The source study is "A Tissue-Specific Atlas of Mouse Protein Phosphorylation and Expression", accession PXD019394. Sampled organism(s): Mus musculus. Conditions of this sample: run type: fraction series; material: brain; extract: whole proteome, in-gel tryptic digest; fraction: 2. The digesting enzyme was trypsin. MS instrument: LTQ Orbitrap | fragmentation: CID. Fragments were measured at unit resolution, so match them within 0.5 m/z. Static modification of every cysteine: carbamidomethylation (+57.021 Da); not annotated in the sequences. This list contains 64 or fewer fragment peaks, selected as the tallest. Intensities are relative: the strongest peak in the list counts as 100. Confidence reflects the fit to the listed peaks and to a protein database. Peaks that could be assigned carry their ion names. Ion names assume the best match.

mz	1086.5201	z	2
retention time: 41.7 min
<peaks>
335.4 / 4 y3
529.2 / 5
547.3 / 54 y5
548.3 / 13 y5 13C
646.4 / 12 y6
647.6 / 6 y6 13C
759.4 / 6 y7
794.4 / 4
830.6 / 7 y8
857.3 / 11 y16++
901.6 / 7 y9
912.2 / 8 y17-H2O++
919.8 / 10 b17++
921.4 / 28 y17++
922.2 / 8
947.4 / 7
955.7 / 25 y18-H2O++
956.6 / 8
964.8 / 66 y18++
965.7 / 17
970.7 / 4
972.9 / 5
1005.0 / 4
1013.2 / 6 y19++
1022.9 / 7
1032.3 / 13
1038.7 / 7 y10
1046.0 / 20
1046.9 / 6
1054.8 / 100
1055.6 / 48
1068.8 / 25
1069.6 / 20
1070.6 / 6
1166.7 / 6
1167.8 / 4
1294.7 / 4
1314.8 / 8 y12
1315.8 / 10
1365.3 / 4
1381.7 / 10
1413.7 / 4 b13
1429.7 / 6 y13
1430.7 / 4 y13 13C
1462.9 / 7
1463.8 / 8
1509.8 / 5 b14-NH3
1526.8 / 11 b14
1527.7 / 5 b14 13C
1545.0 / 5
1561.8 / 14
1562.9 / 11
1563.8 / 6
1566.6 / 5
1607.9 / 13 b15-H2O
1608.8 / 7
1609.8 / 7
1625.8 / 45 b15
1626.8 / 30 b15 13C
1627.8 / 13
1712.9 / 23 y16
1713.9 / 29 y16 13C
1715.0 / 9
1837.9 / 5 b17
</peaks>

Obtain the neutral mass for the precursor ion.
2171.026 Da, i.e. (m/z − 1.00728) × 2.

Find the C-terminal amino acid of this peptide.
Lysine, symbol K.

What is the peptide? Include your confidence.
M[Oxidation]PSKPGEDFEHAALVPDTSK, 0.99

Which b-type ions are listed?
b13, b14, b15 and b17.

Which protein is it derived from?
Microtubule-associated protein 2 (Map2, P20357), residues 184 to 203.